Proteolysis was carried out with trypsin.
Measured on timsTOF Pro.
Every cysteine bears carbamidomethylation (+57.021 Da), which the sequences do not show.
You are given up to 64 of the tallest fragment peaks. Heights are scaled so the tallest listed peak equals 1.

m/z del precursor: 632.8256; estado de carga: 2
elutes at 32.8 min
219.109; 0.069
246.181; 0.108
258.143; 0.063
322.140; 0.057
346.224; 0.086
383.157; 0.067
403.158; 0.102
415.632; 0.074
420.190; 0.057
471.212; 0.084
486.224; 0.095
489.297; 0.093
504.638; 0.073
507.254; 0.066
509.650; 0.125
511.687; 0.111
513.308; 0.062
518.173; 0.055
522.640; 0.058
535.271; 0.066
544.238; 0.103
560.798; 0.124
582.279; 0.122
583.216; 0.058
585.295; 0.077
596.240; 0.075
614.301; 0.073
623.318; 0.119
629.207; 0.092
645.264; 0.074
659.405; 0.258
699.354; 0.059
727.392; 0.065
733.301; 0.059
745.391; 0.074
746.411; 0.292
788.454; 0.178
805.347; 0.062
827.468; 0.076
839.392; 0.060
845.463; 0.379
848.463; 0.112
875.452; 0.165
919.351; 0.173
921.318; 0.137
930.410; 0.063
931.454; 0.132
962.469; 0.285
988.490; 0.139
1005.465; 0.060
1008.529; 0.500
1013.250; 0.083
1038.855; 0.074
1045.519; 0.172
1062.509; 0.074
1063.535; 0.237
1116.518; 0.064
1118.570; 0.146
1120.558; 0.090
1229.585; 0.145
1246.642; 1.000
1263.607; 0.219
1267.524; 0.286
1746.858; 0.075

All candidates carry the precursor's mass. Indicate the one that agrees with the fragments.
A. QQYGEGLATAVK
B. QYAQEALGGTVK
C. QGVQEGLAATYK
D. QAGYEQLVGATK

It's A: QQYGEGLATAVK. Matched b and y fragment ions: 8 for A, 2 for B, 1 for C and 4 for D.

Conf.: very high
Explained peaks: y2 246.181; b3-NH3 403.158; b3 420.190; y5 489.297; b6-H2O 645.264; y7 659.405; y8 788.454; y9-H2O 827.468; y9 845.463; y10 1008.529; b11 1118.570